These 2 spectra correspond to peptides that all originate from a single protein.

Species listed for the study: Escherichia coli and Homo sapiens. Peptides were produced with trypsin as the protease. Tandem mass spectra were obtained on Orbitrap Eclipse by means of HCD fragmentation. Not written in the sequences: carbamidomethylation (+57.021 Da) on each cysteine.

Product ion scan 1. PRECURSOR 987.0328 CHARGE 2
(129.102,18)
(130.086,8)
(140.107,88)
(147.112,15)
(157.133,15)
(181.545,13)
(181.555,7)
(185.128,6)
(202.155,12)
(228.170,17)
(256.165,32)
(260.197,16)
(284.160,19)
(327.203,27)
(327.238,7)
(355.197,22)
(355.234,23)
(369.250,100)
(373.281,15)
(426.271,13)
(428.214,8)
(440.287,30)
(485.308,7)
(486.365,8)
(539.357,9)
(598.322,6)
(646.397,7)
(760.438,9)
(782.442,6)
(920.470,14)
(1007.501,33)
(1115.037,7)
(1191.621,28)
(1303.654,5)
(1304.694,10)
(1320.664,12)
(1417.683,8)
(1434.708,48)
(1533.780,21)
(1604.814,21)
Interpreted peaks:
  147.112 y1 +K
  260.197 y2 +L
  373.281 y3 +L
  486.365 y4 +L
  646.397 y5 +C
  760.438 y6 +N
  920.470 y7 +C
  1007.501 y8 +S
  1191.621 y9 +K[+56.0262]
  1320.664 y10 +E
  1434.708 y11 +N
  1533.780 y12 +V
  1604.814 y13 +A
  185.128 b2 +IA
  369.250 b3 +K[+56.0262]
  440.287 b4 +A
  539.357 b5 +V
  782.442 b7 +NE
  129.102 y1-H2O
  130.086 y1-NH3
  1417.683 y11-NH3
  157.133 a2
  228.170 int(AK[+56.0262]-CO)
  256.165 int(AK[+56.0262])
  327.203 int(AK[+56.0262]A)
  355.234 int(K[+56.0262]AV)
  426.271 int(AK[+56.0262]AV)
  428.214 int(NEK[+56.0262])
Leading candidate: IAK[+56.0262]AVNEK[+56.0262]SCNCLLLK (fairly confident)

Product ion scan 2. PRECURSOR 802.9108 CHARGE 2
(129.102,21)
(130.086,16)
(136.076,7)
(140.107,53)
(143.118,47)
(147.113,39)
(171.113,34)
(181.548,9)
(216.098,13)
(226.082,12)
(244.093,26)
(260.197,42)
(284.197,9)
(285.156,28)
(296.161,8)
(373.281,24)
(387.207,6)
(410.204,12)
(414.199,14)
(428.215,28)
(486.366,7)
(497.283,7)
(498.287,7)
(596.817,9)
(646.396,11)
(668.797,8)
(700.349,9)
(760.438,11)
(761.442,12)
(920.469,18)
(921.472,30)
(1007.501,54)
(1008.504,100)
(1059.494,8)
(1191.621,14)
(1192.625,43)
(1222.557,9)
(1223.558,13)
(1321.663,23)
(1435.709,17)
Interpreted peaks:
  147.113 y1 +K
  260.197 y2 +L
  373.281 y3 +L
  486.366 y4 +L
  646.396 y5 +C
  760.438 y6 +N
  920.469 y7 +C
  1007.501 y8 +S
  1191.621 y9 +K[+56.0262]
  171.113 b2 +AV
  285.156 b3 +N
  414.199 b4 +E
  129.102 y1-H2O
  130.086 y1-NH3
  143.118 a2
  216.098 int(NE-CO)
  226.082 int(NE-H2O)
  244.093 int(NE)
  387.207 int(CLL)
  410.204 int(NEK[+56.0262]-H2O)
  428.215 int(NEK[+56.0262])
Leading candidate: AVNEK[+56.0262]SCNCLLLK (fairly confident)

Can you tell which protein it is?
Alpha-enolase (ENO1, P06733, Homo sapiens).

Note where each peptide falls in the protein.
IAKAVNEKSCNCLLLK (328-343), AVNEKSCNCLLLK (331-343).

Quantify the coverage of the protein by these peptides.
The peptides include 16 of the 434 residues of the protein (4%).